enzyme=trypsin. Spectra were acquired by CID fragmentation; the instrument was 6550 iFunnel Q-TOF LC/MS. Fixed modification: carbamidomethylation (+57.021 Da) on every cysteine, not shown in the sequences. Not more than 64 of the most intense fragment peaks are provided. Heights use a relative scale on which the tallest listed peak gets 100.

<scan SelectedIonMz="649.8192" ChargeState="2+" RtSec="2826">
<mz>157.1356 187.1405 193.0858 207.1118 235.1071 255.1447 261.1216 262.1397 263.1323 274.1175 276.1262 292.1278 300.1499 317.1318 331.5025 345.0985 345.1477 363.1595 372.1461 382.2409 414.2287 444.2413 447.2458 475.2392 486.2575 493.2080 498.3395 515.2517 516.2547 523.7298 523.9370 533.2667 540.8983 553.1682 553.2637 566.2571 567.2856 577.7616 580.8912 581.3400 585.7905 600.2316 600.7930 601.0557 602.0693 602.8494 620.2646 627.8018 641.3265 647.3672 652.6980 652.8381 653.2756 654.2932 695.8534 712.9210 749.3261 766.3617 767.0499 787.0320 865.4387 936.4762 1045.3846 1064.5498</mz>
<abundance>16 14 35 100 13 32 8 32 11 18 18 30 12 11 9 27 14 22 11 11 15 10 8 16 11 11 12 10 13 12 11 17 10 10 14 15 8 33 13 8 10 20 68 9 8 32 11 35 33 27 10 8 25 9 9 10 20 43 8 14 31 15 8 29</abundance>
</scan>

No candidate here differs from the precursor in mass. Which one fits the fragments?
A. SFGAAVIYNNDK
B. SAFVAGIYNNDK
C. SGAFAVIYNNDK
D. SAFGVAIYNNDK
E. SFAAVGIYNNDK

A, namely SFGAAVIYNNDK. The matched b and y ions number 9 for A, 3 for B, 6 for C, 5 for D and 5 for E.

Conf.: 99%
Assigned peaks:
a2: 207.1118
b2: 235.1071
y2: 262.1397
b3-H2O: 274.1175
b3: 292.1278
b4: 363.1595
b6-H2O: 515.2517
b6: 533.2667
y6: 766.3617
y7: 865.4387
y8: 936.4762
y10: 1064.5498